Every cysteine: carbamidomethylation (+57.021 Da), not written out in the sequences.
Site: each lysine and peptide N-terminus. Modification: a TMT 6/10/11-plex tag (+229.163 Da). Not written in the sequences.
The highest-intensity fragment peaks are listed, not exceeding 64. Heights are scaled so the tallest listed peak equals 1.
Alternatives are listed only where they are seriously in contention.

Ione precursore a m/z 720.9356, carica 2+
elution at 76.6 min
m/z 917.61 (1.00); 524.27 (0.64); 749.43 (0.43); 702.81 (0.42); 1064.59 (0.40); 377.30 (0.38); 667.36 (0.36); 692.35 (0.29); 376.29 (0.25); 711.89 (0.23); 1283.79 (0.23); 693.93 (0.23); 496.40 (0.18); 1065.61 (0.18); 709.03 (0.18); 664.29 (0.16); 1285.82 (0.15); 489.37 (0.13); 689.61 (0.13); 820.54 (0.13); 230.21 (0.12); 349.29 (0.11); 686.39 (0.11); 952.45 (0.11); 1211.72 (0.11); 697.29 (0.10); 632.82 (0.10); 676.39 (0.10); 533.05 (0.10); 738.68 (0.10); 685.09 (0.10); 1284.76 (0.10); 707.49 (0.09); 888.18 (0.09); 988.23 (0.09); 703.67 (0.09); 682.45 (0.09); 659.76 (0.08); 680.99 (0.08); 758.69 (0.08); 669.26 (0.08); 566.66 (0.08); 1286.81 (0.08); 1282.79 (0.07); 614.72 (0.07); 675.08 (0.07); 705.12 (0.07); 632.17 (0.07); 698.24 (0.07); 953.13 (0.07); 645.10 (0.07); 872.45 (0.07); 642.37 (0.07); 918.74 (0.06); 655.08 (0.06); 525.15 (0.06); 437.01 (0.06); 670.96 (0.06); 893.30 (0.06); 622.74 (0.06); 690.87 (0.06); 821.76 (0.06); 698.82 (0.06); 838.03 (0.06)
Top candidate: FFPAPYLK, 0.99
Modified residues: only the fixed ones; Formula: C68[13C]8H111N11[15N]2O14; Mass error: -1.1 ppm; Explained intensity: 49%; Backbone bonds with an ion: 6 of 7; Measured neutral mass: 1439.857 Da; Residues whose order the peaks leave open: P5-Y6
Assignments: 349.29 is a1+ | 376.29 is y1+ | 377.30 is b1+ | 489.37 is y2+ | 496.40 is a2+ | 524.27 is b2+ | 525.15 is b2+ isotope | 533.05 is y7++ | 692.35 is b4+ | 711.89 is p-H2O++ | 749.43 is y4+ | 820.54 is y5+ | 917.61 is y6+ | 918.74 is y6+ isotope | 952.45 is b6+ | 1064.59 is y7+ | 1065.61 is b7+

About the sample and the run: Taxon: Mus musculus. Experimental condition: strain: embryonic stem cells; material: cells; extract: CAPTURE2.0 biotin pull-down (biotinylated dCas9 with MIR-targeting sgRNAs). The proteins were cleaved with trypsin. Fragmentation was carried out by CID, with Orbitrap Eclipse as the instrument. MS2 resolution: low (0.5 m/z tolerance).